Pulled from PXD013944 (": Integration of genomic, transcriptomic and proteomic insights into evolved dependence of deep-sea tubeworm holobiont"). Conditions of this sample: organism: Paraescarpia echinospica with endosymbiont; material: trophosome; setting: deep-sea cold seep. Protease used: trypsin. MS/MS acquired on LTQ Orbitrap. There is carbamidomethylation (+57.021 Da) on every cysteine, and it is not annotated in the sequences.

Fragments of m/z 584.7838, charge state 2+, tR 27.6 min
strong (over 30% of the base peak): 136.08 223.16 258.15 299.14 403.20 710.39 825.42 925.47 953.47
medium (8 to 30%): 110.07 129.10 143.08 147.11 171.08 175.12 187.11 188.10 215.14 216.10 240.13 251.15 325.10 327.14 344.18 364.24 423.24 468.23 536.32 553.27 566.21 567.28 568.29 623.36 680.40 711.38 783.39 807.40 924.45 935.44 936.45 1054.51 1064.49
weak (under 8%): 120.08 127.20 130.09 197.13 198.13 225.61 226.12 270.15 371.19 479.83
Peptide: NTQDSSLTFR (prob. 0.99)
Modifications: none
Elemental formula: C48H77N15O19
Calculated mass: 1167.5520 Da
Precursor error: +0.9 ppm
Bonds covered: 8 of 9
Peak annotations: y7 at 825.42, y8 at 953.47, y6 at 710.39, y8-17 at 936.45, y1 at 175.12, y3 at 423.24, a2 at 188.10, b2 at 216.10, y4 at 536.32, y5 at 623.36, internal LT at 215.14, y8-18^2 at 468.23, y9 at 1054.51, y7-18 at 807.40, imm(F) at 120.08